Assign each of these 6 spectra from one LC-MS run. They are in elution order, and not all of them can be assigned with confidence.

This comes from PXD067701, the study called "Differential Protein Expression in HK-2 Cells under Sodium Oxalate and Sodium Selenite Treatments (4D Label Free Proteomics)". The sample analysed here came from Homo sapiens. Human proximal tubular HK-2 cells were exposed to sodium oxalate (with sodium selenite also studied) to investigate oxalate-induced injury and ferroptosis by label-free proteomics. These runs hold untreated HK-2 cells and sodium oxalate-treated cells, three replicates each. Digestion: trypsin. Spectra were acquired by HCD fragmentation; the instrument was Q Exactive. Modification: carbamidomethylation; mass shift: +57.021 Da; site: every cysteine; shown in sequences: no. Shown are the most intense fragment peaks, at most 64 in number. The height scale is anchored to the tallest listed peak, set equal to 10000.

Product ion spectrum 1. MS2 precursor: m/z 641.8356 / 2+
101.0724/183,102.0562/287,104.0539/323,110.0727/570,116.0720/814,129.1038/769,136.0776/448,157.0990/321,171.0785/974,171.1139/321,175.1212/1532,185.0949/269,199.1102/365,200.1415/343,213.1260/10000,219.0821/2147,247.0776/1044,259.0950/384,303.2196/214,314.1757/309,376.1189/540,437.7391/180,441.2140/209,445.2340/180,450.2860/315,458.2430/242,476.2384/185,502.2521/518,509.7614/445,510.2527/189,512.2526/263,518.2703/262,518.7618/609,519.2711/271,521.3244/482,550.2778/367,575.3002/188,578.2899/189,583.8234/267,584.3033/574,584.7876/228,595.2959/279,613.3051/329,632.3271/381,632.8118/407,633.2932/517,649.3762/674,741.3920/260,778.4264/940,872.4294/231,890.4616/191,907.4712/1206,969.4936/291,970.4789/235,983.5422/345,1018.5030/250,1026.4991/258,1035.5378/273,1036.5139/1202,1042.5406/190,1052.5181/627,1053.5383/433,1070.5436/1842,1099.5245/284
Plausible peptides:
- TPMKPNTQATPP (medium, 65%)
- another sequence or form (very low, 35%)
Assigned peaks:
101.0724/183 Q immonium,102.0562/287 n/a,104.0539/323 M immonium,110.0727/570 n/a,116.0720/814 y1,129.1038/769 n/a,136.0776/448 n/a,157.0990/321 n/a,171.0785/974 n/a,171.1139/321 a2,175.1212/1532 n/a,185.0949/269 n/a,199.1102/365 b2,200.1415/343 n/a,213.1260/10000 y2,219.0821/2147 n/a,247.0776/1044 n/a,259.0950/384 n/a,303.2196/214 n/a,314.1757/309 y3,376.1189/540 n/a,437.7391/180 n/a,441.2140/209 internal-PNTQ,445.2340/180 n/a,450.2860/315 n/a,458.2430/242 n/a,476.2384/185 n/a,502.2521/518 n/a,509.7614/445 n/a,510.2527/189 n/a,512.2526/263 internal-PNTQA,518.2703/262 n/a,518.7618/609 n/a,519.2711/271 n/a,521.3244/482 n/a,550.2778/367 n/a,575.3002/188 b11-H2O^2,578.2899/189 n/a,583.8234/267 n/a,584.3033/574 b11^2,584.7876/228 n/a,595.2959/279 n/a,613.3051/329 internal-PNTQAT,632.3271/381 n/a,632.8118/407 n/a,633.2932/517 n/a,649.3762/674 n/a,741.3920/260 n/a,778.4264/940 n/a,872.4294/231 n/a,890.4616/191 n/a,907.4712/1206 n/a,969.4936/291 b9,970.4789/235 n/a,983.5422/345 n/a,1018.5030/250 n/a,1026.4991/258 n/a,1035.5378/273 n/a,1036.5139/1202 n/a,1042.5406/190 a10,1052.5181/627 n/a,1053.5383/433 n/a,1070.5436/1842 b10,1099.5245/284 n/a

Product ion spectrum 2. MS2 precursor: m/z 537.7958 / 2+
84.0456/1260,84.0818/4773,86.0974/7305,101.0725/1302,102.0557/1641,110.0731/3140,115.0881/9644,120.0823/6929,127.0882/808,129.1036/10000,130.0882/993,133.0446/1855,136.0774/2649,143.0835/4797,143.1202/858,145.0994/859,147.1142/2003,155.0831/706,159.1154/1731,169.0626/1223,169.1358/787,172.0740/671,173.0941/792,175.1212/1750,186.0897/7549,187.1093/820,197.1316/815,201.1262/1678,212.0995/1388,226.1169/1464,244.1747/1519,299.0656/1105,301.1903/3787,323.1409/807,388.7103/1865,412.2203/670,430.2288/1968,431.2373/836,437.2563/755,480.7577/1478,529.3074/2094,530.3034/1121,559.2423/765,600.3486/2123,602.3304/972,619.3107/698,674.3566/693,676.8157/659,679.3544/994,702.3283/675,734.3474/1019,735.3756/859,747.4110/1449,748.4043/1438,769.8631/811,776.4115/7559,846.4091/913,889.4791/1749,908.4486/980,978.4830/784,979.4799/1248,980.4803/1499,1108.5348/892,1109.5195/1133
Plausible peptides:
- ANLPNQVYR (high, 98%)
Modifications: none
Cleavages seen: 5 of 8
Source protein: Septin-7 (SEPTIN7, Q16181)
Species: Homo sapiens
Assigned peaks:
84.0456/1260 Q-NH3 immonium,84.0818/4773 n/a,86.0974/7305 L/I immonium,101.0725/1302 Q immonium,102.0557/1641 n/a,110.0731/3140 n/a,115.0881/9644 n/a,120.0823/6929 n/a,127.0882/808 n/a,129.1036/10000 n/a,130.0882/993 n/a,133.0446/1855 n/a,136.0774/2649 Y immonium,143.0835/4797 n/a,143.1202/858 n/a,145.0994/859 n/a,147.1142/2003 n/a,155.0831/706 n/a,159.1154/1731 n/a,169.0626/1223 b2-NH3,169.1358/787 n/a,172.0740/671 n/a,173.0941/792 n/a,175.1212/1750 y1,186.0897/7549 b2,187.1093/820 n/a,197.1316/815 n/a,201.1262/1678 n/a,212.0995/1388 n/a,226.1169/1464 n/a,244.1747/1519 n/a,299.0656/1105 n/a,301.1903/3787 n/a,323.1409/807 n/a,388.7103/1865 y6^2,412.2203/670 n/a,430.2288/1968 n/a,431.2373/836 n/a,437.2563/755 y3,480.7577/1478 n/a,529.3074/2094 n/a,530.3034/1121 n/a,559.2423/765 n/a,600.3486/2123 n/a,602.3304/972 n/a,619.3107/698 n/a,674.3566/693 n/a,676.8157/659 n/a,679.3544/994 y5,702.3283/675 n/a,734.3474/1019 n/a,735.3756/859 n/a,747.4110/1449 n/a,748.4043/1438 n/a,769.8631/811 n/a,776.4115/7559 y6,846.4091/913 n/a,889.4791/1749 n/a,908.4486/980 n/a,978.4830/784 n/a,979.4799/1248 n/a,980.4803/1499 n/a,1108.5348/892 n/a,1109.5195/1133 n/a

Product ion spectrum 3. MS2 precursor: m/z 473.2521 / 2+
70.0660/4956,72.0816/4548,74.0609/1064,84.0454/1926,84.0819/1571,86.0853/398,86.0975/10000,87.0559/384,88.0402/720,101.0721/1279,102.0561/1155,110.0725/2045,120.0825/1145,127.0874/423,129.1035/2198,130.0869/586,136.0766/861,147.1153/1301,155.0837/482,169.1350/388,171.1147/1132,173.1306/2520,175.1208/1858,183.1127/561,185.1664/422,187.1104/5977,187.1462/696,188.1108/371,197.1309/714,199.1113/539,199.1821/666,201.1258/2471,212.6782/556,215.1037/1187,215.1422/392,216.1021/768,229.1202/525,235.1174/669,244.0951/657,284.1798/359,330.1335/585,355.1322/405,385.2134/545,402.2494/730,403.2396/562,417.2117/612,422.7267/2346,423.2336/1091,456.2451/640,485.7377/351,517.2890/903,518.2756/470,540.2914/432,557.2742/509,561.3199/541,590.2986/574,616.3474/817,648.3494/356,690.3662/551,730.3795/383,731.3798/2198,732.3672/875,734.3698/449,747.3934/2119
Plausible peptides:
- TPGELCIR (medium, 80%)
- another sequence or form (very low, 20%)
Assigned peaks:
70.0660/4956 P immonium,72.0816/4548 n/a,74.0609/1064 a1,84.0454/1926 E-H2O immonium,84.0819/1571 n/a,86.0853/398 n/a,86.0975/10000 L/I immonium,87.0559/384 n/a,88.0402/720 n/a,101.0721/1279 n/a,102.0561/1155 E immonium,110.0725/2045 n/a,120.0825/1145 n/a,127.0874/423 n/a,129.1035/2198 n/a,130.0869/586 n/a,136.0766/861 n/a,147.1153/1301 n/a,155.0837/482 n/a,169.1350/388 n/a,171.1147/1132 a2,173.1306/2520 n/a,175.1208/1858 y1,183.1127/561 n/a,185.1664/422 n/a,187.1104/5977 n/a,187.1462/696 n/a,188.1108/371 n/a,197.1309/714 n/a,199.1113/539 b2,199.1821/666 n/a,201.1258/2471 n/a,212.6782/556 n/a,215.1037/1187 n/a,215.1422/392 n/a,216.1021/768 n/a,229.1202/525 n/a,235.1174/669 n/a,244.0951/657 n/a,284.1798/359 n/a,330.1335/585 n/a,355.1322/405 n/a,385.2134/545 n/a,402.2494/730 n/a,403.2396/562 n/a,417.2117/612 n/a,422.7267/2346 y7^2,423.2336/1091 n/a,456.2451/640 n/a,485.7377/351 n/a,517.2890/903 n/a,518.2756/470 n/a,540.2914/432 n/a,557.2742/509 n/a,561.3199/541 y4,590.2986/574 n/a,616.3474/817 n/a,648.3494/356 n/a,690.3662/551 y5,730.3795/383 n/a,731.3798/2198 n/a,732.3672/875 n/a,734.3698/449 n/a,747.3934/2119 y6

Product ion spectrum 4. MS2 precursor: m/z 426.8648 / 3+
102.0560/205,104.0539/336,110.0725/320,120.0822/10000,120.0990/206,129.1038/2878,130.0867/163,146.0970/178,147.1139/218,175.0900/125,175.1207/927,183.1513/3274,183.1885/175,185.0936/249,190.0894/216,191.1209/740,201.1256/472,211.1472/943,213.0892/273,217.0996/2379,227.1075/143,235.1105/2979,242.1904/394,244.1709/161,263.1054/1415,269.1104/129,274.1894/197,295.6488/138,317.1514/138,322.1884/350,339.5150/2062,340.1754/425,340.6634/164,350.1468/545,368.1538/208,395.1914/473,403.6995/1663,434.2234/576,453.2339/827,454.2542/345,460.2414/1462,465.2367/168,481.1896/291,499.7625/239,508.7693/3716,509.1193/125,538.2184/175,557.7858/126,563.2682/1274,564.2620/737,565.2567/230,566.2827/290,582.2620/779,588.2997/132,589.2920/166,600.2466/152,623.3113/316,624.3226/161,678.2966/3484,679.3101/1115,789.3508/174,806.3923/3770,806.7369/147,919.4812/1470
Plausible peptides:
- ETHMTPEMFR (fairly high, 90%)
Modifications: none
Cleavages seen: 6 of 9
Source protein: ATP-dependent RNA helicase A (DHX9, Q08211)
Species: Homo sapiens
Assigned peaks:
102.0560/205 a1,104.0539/336 M immonium,110.0725/320 H immonium,120.0822/10000 F immonium,120.0990/206 n/a,129.1038/2878 n/a,130.0867/163 n/a,146.0970/178 n/a,147.1139/218 n/a,175.0900/125 n/a,175.1207/927 y1,183.1513/3274 n/a,183.1885/175 n/a,185.0936/249 n/a,190.0894/216 n/a,191.1209/740 n/a,201.1256/472 n/a,211.1472/943 n/a,213.0892/273 b2-H2O,217.0996/2379 n/a,227.1075/143 n/a,235.1105/2979 n/a,242.1904/394 n/a,244.1709/161 n/a,263.1054/1415 n/a,269.1104/129 n/a,274.1894/197 n/a,295.6488/138 n/a,317.1514/138 n/a,322.1884/350 y2,339.5150/2062 n/a,340.1754/425 n/a,340.6634/164 n/a,350.1468/545 b3-H2O,368.1538/208 b3,395.1914/473 n/a,403.6995/1663 n/a,434.2234/576 n/a,453.2339/827 y3,454.2542/345 n/a,460.2414/1462 n/a,465.2367/168 n/a,481.1896/291 b4-H2O,499.7625/239 n/a,508.7693/3716 n/a,509.1193/125 n/a,538.2184/175 n/a,557.7858/126 n/a,563.2682/1274 n/a,564.2620/737 y4-H2O,565.2567/230 n/a,566.2827/290 n/a,582.2620/779 y4,588.2997/132 n/a,589.2920/166 n/a,600.2466/152 b5,623.3113/316 n/a,624.3226/161 n/a,678.2966/3484 n/a,679.3101/1115 y5,789.3508/174 n/a,806.3923/3770 n/a,806.7369/147 n/a,919.4812/1470 n/a

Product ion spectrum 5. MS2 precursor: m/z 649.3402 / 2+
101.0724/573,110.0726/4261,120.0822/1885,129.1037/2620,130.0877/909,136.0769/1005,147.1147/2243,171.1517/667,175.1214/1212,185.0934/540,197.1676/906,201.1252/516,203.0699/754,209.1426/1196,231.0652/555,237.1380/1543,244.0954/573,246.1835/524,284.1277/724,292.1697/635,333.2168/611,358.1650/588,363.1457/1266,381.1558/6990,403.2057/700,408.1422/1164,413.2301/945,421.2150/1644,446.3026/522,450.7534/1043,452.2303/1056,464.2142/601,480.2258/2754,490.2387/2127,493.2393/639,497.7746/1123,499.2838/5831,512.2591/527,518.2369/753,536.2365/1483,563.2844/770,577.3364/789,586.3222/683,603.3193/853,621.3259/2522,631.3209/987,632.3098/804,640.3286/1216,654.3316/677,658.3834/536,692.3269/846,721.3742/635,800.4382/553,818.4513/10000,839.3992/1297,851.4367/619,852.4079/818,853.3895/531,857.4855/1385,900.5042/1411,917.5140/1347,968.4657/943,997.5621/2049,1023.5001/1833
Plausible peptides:
- DQHVPGSPFSVK (high, 99%)
Modifications: none
Cleavages seen: 7 of 11
Source protein: Filamin-A (FLNA, P21333)
Species: Homo sapiens
Assigned peaks:
101.0724/573 Q immonium,110.0726/4261 H immonium,120.0822/1885 F immonium,129.1037/2620 y1-H2O,130.0877/909 y1-NH3,136.0769/1005 n/a,147.1147/2243 y1,171.1517/667 n/a,175.1214/1212 n/a,185.0934/540 internal-SP,197.1676/906 n/a,201.1252/516 n/a,203.0699/754 n/a,209.1426/1196 internal-HV-CO,231.0652/555 n/a,237.1380/1543 internal-HV,244.0954/573 b2,246.1835/524 y2,284.1277/724 n/a,292.1697/635 n/a,333.2168/611 y3,358.1650/588 n/a,363.1457/1266 b3-H2O,381.1558/6990 b3,403.2057/700 n/a,408.1422/1164 n/a,413.2301/945 n/a,421.2150/1644 n/a,446.3026/522 n/a,450.7534/1043 y9-NH3^2,452.2303/1056 a4,464.2142/601 n/a,480.2258/2754 b4,490.2387/2127 n/a,493.2393/639 n/a,497.7746/1123 n/a,499.2838/5831 n/a,512.2591/527 n/a,518.2369/753 b10-NH3^2,536.2365/1483 n/a,563.2844/770 n/a,577.3364/789 y5,586.3222/683 n/a,603.3193/853 n/a,621.3259/2522 n/a,631.3209/987 n/a,632.3098/804 n/a,640.3286/1216 p-H2O^2,654.3316/677 n/a,658.3834/536 n/a,692.3269/846 n/a,721.3742/635 n/a,800.4382/553 y8-H2O,818.4513/10000 y8,839.3992/1297 n/a,851.4367/619 n/a,852.4079/818 n/a,853.3895/531 n/a,857.4855/1385 n/a,900.5042/1411 n/a,917.5140/1347 y9,968.4657/943 n/a,997.5621/2049 n/a,1023.5001/1833 n/a

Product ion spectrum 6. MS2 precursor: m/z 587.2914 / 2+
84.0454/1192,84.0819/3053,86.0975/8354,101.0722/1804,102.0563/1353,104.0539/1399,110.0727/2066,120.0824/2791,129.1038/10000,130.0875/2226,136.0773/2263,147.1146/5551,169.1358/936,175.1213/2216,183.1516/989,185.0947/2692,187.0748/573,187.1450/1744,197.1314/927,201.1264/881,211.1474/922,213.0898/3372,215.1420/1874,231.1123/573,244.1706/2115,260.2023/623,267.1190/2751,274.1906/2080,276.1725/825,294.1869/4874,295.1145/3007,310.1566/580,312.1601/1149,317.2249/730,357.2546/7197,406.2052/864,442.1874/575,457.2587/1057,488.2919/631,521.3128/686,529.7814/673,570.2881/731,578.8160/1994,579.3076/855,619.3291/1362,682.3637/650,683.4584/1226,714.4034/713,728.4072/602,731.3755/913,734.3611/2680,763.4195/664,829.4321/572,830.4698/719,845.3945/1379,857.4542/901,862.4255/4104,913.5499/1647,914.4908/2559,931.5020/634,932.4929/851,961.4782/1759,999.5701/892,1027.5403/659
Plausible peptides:
- DPVQDEMLAR (high, 99%)
Modifications: none
Cleavages seen: 6 of 9
Source protein: DNA replication licensing factor MCM2 (MCM2, P49736)
Species: Homo sapiens
Assigned peaks:
84.0454/1192 E-H2O immonium,84.0819/3053 n/a,86.0975/8354 L/I immonium,101.0722/1804 Q immonium,102.0563/1353 E immonium,104.0539/1399 M immonium,110.0727/2066 n/a,120.0824/2791 n/a,129.1038/10000 n/a,130.0875/2226 n/a,136.0773/2263 n/a,147.1146/5551 n/a,169.1358/936 n/a,175.1213/2216 y1,183.1516/989 n/a,185.0947/2692 a2,187.0748/573 n/a,187.1450/1744 n/a,197.1314/927 n/a,201.1264/881 n/a,211.1474/922 n/a,213.0898/3372 b2,215.1420/1874 n/a,231.1123/573 n/a,244.1706/2115 n/a,260.2023/623 n/a,267.1190/2751 n/a,274.1906/2080 n/a,276.1725/825 n/a,294.1869/4874 n/a,295.1145/3007 n/a,310.1566/580 n/a,312.1601/1149 b3,317.2249/730 n/a,357.2546/7197 n/a,406.2052/864 n/a,442.1874/575 n/a,457.2587/1057 n/a,488.2919/631 n/a,521.3128/686 n/a,529.7814/673 y9^2,570.2881/731 n/a,578.8160/1994 n/a,579.3076/855 n/a,619.3291/1362 y5,682.3637/650 n/a,683.4584/1226 n/a,714.4034/713 n/a,728.4072/602 n/a,731.3755/913 n/a,734.3611/2680 y6,763.4195/664 n/a,829.4321/572 n/a,830.4698/719 n/a,845.3945/1379 y7-NH3,857.4542/901 n/a,862.4255/4104 y7,913.5499/1647 n/a,914.4908/2559 n/a,931.5020/634 n/a,932.4929/851 n/a,961.4782/1759 n/a,999.5701/892 n/a,1027.5403/659 n/a